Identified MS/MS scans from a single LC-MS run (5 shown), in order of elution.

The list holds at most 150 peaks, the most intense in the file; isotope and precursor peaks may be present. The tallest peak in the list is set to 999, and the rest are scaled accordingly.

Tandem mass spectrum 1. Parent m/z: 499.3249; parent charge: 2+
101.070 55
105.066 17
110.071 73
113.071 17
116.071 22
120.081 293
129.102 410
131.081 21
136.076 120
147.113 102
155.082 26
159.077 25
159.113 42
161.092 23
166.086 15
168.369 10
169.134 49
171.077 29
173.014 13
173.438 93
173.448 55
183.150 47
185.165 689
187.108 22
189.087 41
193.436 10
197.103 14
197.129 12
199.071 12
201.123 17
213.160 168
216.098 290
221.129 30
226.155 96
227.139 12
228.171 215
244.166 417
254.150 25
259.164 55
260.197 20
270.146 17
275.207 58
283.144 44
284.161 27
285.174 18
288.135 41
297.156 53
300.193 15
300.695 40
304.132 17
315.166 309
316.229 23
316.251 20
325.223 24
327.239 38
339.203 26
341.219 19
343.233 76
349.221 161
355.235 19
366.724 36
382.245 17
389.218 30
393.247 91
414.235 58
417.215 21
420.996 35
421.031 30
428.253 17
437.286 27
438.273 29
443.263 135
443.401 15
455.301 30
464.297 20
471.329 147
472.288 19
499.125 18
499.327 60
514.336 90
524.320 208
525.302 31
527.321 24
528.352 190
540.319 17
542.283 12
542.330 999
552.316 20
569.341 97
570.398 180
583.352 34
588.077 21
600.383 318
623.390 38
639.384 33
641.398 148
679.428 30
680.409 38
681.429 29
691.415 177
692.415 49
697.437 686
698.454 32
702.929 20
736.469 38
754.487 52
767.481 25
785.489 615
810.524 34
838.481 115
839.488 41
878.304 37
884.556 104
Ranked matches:
1. IVSQVKVPK [99%]
Assignments: 147.113 -> y1, 244.166 -> y2, 343.233 -> y3, 471.329 -> y4, 570.398 -> y5, 698.454 -> y6, 785.489 -> y7, 393.247 -> y7++, 884.556 -> y8, 213.160 -> b2, 300.193 -> b3, 428.253 -> b4, 527.321 -> b5, 754.487 -> b7, 129.102 -> y1-H2O, 226.155 -> y2-H2O, 227.139 -> y2-NH3, 325.223 -> y3-H2O, 681.429 -> y6-NH3, 341.219 -> y6-NH3++, 767.481 -> y7-H2O, 736.469 -> b7-H2O, 185.165 -> a2, 499.327 -> precursor++, 297.156 -> int VSQ-H2O, 315.166 -> int VSQ, 327.239 -> int VKV, 414.235 -> int VSQV, 443.263 -> int SQVK, 455.301 -> int QVKV, 101.070 -> Q immonium

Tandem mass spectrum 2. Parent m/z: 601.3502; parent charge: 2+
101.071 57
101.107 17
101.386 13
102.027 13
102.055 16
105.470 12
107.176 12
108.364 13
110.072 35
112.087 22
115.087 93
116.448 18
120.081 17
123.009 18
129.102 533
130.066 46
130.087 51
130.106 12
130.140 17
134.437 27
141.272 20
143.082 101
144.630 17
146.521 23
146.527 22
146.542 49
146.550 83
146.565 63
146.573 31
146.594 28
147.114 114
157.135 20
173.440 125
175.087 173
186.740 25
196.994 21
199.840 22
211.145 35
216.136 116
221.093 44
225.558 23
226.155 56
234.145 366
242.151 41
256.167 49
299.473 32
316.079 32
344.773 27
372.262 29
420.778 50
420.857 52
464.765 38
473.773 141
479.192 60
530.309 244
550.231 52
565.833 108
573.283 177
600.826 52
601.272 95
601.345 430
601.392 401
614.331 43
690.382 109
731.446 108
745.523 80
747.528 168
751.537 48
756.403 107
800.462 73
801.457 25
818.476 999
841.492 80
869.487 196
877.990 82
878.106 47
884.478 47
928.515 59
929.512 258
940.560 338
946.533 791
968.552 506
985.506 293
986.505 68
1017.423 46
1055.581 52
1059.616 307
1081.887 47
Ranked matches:
1. AALQSERLVSK [99%]
Assignments: 147.114 -> y1, 234.145 -> y2, 731.446 -> y6, 818.476 -> y7, 946.533 -> y8, 473.773 -> y8++, 1059.616 -> y9, 530.309 -> y9++, 565.833 -> y10++, 143.082 -> b2, 256.167 -> b3, 756.403 -> b7, 869.487 -> b8, 968.552 -> b9, 1055.581 -> b10, 129.102 -> y1-H2O, 130.087 -> y1-NH3, 216.136 -> y2-H2O, 800.462 -> y7-H2O, 928.515 -> y8-H2O, 929.512 -> y8-NH3, 464.765 -> y8-H2O++, 115.087 -> a2, 841.492 -> a8, 940.560 -> a9, 242.151 -> int LQ, 101.071 -> Q immonium, 101.107 -> K immonium, 102.055 -> E immonium, 112.087 -> R-NH3 immonium, 130.106 -> y1-H2O iso1

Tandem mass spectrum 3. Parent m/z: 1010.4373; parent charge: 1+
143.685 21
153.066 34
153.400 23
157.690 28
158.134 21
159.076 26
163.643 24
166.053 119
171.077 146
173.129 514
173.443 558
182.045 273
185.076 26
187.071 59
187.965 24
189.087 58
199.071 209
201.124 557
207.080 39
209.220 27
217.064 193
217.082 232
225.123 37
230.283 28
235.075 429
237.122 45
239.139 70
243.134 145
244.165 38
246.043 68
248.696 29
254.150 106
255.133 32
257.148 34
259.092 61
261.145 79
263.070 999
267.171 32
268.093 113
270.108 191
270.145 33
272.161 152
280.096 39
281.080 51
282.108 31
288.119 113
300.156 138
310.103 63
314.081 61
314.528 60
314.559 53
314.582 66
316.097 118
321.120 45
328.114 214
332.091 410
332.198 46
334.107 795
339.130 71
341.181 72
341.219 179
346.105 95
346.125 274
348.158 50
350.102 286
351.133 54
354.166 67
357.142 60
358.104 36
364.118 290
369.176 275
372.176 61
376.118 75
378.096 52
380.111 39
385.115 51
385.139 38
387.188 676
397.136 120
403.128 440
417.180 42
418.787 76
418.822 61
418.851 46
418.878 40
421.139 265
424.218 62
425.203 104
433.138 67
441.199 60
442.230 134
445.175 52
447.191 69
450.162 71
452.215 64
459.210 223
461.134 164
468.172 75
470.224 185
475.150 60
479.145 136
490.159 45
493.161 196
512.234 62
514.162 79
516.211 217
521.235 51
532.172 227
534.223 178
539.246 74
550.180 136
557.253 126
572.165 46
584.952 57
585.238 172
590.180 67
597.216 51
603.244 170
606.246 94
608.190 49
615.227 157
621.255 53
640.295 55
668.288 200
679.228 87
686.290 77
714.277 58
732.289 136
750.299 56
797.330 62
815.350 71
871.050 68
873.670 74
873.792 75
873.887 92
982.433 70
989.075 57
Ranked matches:
1. SLADM(ox)SEEL [99%]
Assignments: 261.145 -> y2, 201.124 -> b2, 272.161 -> b3, 387.188 -> b4, 534.223 -> b5, 621.255 -> b6, 750.299 -> b7, 243.134 -> y2-H2O, 372.176 -> y3-H2O, 459.210 -> y4-H2O, 606.246 -> y5-H2O, 369.176 -> b4-H2O, 470.224 -> b5-CH4SO, 516.211 -> b5-H2O, 557.253 -> b6-CH4SO, 603.244 -> b6-H2O, 732.289 -> b7-H2O, 173.129 -> a2, 244.165 -> a3, 300.156 -> int LAD, 328.114 -> int SEE-H2O, 332.091 -> int DM(ox)S-H2O, 334.107 -> int ADM(ox), 346.105 -> int M(ox)SE-H2O, 346.125 -> int SEE, 350.102 -> int DM(ox)S, 364.118 -> int M(ox)SE, 421.139 -> int ADM(ox)S, 447.191 -> int LADM(ox), 479.145 -> int DM(ox)SE, 493.161 -> int M(ox)SEE

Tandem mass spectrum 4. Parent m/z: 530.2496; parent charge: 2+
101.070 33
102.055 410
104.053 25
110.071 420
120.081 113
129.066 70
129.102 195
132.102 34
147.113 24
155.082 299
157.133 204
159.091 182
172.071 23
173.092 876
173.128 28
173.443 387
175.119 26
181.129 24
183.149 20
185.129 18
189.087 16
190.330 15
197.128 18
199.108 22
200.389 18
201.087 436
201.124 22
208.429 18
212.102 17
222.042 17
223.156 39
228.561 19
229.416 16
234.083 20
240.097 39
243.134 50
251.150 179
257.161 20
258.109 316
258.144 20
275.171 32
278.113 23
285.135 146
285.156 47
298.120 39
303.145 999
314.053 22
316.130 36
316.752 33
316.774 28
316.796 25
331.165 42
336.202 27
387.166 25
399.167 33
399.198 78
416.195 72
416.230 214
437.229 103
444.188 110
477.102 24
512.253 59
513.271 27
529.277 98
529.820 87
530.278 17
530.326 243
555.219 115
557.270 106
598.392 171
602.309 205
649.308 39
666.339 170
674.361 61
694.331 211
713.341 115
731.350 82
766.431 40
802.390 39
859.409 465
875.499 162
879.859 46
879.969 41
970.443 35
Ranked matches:
1. AEGAEWLHF [99%]
Assignments: 303.145 -> y2, 416.230 -> y3, 602.309 -> y4, 731.350 -> y5, 802.390 -> y6, 859.409 -> y7, 201.087 -> b2, 258.109 -> b3, 285.135 -> y2-H2O, 713.341 -> y5-H2O, 970.443 -> y8-H2O, 240.097 -> b3-H2O, 173.092 -> a2, 101.070 -> int GA-CO, 129.066 -> int GA, 223.156 -> int LH-CO, 251.150 -> int LH, 298.120 -> int EW-H2O, 316.130 -> int EW, 387.166 -> int AEW, 437.229 -> int WLH, 444.188 -> int GAEW, 102.055 -> E immonium, 110.071 -> H immonium, 120.081 -> F immonium, 159.091 -> W immonium

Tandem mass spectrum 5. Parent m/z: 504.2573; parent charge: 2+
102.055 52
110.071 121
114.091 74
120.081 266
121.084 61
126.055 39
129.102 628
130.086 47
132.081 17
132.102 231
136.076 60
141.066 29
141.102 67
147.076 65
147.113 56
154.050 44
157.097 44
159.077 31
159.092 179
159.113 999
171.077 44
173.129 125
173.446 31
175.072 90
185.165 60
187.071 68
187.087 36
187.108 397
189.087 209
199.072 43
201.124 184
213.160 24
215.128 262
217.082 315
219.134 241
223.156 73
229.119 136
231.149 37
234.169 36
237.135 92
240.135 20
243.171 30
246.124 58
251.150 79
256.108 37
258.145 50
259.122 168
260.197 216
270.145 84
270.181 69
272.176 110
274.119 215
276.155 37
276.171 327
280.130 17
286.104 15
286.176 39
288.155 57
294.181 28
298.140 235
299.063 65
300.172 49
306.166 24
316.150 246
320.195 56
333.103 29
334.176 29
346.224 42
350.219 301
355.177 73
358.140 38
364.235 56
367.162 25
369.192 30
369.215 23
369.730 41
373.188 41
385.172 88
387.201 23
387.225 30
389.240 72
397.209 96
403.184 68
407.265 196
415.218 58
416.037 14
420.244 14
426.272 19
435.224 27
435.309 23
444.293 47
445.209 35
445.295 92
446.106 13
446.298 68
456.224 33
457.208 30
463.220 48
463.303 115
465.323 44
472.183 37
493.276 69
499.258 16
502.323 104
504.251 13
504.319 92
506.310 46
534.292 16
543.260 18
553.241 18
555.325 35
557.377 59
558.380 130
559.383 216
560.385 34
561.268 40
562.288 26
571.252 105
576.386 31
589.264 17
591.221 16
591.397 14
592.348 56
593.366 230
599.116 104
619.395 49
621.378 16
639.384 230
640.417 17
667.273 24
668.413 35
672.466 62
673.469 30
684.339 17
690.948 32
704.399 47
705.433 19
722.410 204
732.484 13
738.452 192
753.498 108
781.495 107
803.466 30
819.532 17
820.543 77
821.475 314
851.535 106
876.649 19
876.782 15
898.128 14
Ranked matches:
1. SEVSWISSI [98%]
Assignments: 132.102 -> y1, 219.134 -> y2, 306.166 -> y3, 217.082 -> b2, 316.150 -> b3, 403.184 -> b4, 589.264 -> b5, 114.091 -> y1-H2O, 201.124 -> y2-H2O, 199.072 -> b2-H2O, 298.140 -> b3-H2O, 385.172 -> b4-H2O, 571.252 -> b5-H2O, 684.339 -> b6-H2O, 189.087 -> a2, 288.155 -> a3, 561.268 -> a5, 102.055 -> E immonium, 159.092 -> W immonium

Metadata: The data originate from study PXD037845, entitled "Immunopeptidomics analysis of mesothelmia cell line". The biological source of the sample is Homo sapiens. Cryomilled cells lysed in IGEPAL buffer; HLA-I complexes captured with W6/32 antibody, eluted with 10% acetic acid, RP-HPLC fractionated into 48 fractions concatenated to 10; nanoLC C18 Orbitrap Fusion DDA, HCD, no enzyme. The spectra come from peptides that were not subjected to protease digestion. Spectra from Orbitrap Fusion.